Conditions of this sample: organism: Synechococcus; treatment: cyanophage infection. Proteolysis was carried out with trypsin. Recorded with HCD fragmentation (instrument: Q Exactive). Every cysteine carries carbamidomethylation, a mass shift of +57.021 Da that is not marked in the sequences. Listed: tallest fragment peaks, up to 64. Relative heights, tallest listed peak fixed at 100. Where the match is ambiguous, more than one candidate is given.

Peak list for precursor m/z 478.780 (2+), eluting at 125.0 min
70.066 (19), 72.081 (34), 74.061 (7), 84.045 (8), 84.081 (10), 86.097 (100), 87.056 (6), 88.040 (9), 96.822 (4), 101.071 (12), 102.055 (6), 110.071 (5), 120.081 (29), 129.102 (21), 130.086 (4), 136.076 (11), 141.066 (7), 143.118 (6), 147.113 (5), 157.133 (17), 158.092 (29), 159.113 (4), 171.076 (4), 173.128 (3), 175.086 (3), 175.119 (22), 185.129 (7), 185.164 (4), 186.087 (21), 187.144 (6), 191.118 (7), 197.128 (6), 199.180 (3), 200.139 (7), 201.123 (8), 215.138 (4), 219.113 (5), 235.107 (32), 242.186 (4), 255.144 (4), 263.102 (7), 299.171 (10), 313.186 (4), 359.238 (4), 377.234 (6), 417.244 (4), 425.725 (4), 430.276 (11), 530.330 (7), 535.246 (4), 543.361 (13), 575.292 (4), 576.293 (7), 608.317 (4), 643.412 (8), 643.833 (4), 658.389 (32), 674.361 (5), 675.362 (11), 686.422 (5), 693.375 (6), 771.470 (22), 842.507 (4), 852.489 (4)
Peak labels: 175.119: y1 +R | 359.238: y3 +LA | 430.276: y4 +A | 543.361: y5 +L | 658.389: y6 +D | 771.470: y7 +I | 842.507: y8 +A | 186.087: b2 +NA | 299.171: b3 +I | 377.234: y7-18^2 | 87.056: a1 | 158.092: a2 | 86.097: imm L/I | 88.040: imm D
Ranked matches:
  NAIDLALAR - 0.99
Modifications: none; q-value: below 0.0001; Order taken from the database: L7-A8
Likely also present: LAQLLLER (2+), giving 185.129: b2 | 313.186: b3 | 417.244: y3 | 530.330: y4 | 643.412: y5